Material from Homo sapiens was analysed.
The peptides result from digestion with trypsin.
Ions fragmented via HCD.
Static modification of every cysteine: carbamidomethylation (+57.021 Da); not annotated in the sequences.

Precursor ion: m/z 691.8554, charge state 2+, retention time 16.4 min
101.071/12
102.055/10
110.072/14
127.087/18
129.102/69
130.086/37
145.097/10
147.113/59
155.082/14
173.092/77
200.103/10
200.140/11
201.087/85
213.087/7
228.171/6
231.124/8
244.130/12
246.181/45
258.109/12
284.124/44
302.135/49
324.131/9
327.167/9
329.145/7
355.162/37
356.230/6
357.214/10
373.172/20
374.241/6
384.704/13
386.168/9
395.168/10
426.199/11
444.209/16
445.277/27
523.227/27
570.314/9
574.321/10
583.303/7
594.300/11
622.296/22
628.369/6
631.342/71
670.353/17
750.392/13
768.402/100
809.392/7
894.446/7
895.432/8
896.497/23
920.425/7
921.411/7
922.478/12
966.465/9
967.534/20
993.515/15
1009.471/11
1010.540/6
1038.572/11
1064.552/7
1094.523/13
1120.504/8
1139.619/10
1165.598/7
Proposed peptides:
  AETAAK[Carbamyl]HGEAQVK (probable)
  [Carbamyl]-AETAAKHGEAQVK (unlikely)
The doubt is over which residue is modified.
Modified residues: carbamylation on K6
Theoretical neutral mass: 1381.6950 Da
Precursor error: +0.9 ppm
Share of listed intensity explained: 79%
Measured neutral mass: 1381.696 Da
Stretches of unproven order: A1-E2
Labelled peaks for the leading candidate: {"101.07": "imm. Q", "102.06": "imm. E", "110.07": "imm. H", "129.10": "y1-H2O", "130.09": "y1-NH3", "147.11": "y1", "173.09": "a2", "200.10": "internal AQ", "201.09": "b2", "228.17": "y2-H2O", "244.13": "internal TAA", "246.18": "y2", "258.11": "internal GEA", "284.12": "b3-H2O", "302.14": "b3", "324.13": "internal HGE", "329.15": "internal EAQ", "355.16": "b4-H2O", "356.23": "y3-H2O", "357.21": "y3-NH3", "373.17": "b4", "374.24": "y3", "384.70": "y7++", "386.17": "internal GEAQ", "395.17": "internal HGEA", "426.20": "b5-H2O", "444.21": "b5", "445.28": "y4", "574.32": "y5", "583.30": "y11-NH3++", "631.34": "y6", "750.39": "y7-H2O", "768.40": "y7", "809.39": "b8", "920.43": "b9-H2O", "921.41": "b9-NH3", "922.48": "y8-NH3", "993.52": "y9-NH3", "1009.47": "b10", "1010.54": "y9", "1064.55": "y10-NH3", "1120.50": "b11-NH3", "1165.60": "y11-NH3"}